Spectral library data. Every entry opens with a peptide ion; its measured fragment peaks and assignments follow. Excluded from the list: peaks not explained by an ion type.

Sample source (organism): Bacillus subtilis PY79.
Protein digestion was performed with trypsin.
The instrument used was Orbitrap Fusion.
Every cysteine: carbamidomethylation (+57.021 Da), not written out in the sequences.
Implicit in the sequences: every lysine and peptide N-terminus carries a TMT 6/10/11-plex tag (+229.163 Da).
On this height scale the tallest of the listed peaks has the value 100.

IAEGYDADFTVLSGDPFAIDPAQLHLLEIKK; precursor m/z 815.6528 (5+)
120.08 (33) imm. F
136.08 (11) imm. Y
217.13 (17) int(PF-CO)
230.17 (23) tag ion
245.13 (14) int(PF)
297.16 (10) int(PAQ)
316.17 (17) int(PFA)
376.28 (22) y1
543.34 (13) b3
600.36 (17) b4
733.54 (9) y2
763.42 (16) b5
846.62 (10) y3
878.45 (43) b6
949.49 (26) b7
975.66 (15) y4
1064.51 (64) b8
1088.75 (30) y5
1201.83 (29) y6
1211.58 (9) b9
1294.62 (29) b10-H2O
1312.63 (13) b10
1338.89 (45) y7
1451.97 (17) y8
1748.13 (100) y11
1863.16 (21) y12
1976.23 (13) y13
2047.27 (10) y14
Assignment confidence: 0.99

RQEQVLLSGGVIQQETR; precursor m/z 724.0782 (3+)
175.12 (10) y1
230.17 (25) tag ion
276.17 (17) y2
533.27 (9) y4
615.38 (12) a3
643.37 (31) b3
661.33 (17) y5
743.44 (28) a4
754.41 (16) b4-NH3
771.43 (82) b4
774.41 (27) y6
842.51 (100) a5
853.48 (13) b5-NH3
870.50 (69) b5
873.48 (7) y7
930.50 (9) y8
955.59 (39) a6
983.59 (84) b6
987.52 (35) y9
1068.68 (14) a7
1074.56 (81) y10
1096.67 (22) b7
1183.70 (10) b8
1187.64 (38) y11
1240.73 (12) b9
1297.75 (48) b10
1300.72 (15) y12
1368.82 (13) a11
1396.81 (20) b11
Assignment confidence: 0.99